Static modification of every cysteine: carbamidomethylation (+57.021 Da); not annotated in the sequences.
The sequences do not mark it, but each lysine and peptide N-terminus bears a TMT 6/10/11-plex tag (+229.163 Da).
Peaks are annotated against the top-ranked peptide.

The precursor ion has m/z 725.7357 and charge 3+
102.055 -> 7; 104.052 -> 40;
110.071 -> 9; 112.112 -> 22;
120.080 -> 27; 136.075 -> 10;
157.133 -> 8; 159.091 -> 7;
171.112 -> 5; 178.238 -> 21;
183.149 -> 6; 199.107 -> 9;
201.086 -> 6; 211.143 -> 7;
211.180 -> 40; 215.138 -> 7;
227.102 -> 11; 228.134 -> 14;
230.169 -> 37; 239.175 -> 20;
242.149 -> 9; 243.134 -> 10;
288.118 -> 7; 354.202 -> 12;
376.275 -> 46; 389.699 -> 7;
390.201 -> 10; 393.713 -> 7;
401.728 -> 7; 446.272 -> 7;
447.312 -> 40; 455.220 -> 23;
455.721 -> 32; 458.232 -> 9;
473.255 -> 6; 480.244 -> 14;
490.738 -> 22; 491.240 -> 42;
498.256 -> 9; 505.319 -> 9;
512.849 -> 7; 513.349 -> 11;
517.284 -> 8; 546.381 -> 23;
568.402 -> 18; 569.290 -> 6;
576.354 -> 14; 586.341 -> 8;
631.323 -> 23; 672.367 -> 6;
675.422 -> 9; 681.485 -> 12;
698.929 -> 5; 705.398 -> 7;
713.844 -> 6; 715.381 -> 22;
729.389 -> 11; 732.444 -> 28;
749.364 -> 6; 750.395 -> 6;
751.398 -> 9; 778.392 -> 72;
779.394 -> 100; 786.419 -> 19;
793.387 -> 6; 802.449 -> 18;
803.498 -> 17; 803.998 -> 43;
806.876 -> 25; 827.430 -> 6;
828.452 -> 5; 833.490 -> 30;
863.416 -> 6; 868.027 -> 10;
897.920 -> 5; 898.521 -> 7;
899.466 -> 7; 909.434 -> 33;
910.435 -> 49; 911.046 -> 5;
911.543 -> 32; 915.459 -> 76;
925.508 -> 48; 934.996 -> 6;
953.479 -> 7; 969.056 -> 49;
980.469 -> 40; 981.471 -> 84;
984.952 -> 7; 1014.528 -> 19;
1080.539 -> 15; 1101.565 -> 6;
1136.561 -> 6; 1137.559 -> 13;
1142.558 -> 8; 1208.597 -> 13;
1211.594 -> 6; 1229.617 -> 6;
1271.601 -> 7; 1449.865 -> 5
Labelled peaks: 376.275 [y1 +K]; 447.312 [y2 +A]; 546.381 [y3 +V]; 675.422 [y4 +E]; 732.444 [y5 +G]; 833.490 [y6 +T]; 473.255 [b2 +QD]; 586.341 [b3 +L]; 715.381 [b4 +E]; 786.419 [b5 +A]; 915.459 [b6 +E]; 1014.528 [b7 +V]; 1101.565 [b8 +S]; 1229.617 [b9 +Q]; 102.055 [E immonium]; 230.169 [whole tag]
Top hit: QDLEAEVSQLTGEVAK
Confidence in the match: 0.99
Alternative assignments: -
Theoretical neutral mass: 2174.1836 Da; Precursor error: +0.8 ppm; Explained intensity: 21%; Bond coverage: 14 of 15; Measured neutral mass: 2174.185 Da; Order not fixed by the main ion series: Q1-D2

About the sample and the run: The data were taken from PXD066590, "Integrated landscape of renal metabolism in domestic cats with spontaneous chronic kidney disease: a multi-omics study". The sample under study is from Felis catus. Recorded for this sample: material: kidney cortex. The digestion used trypsin. The instrument used was Orbitrap Fusion Lumos.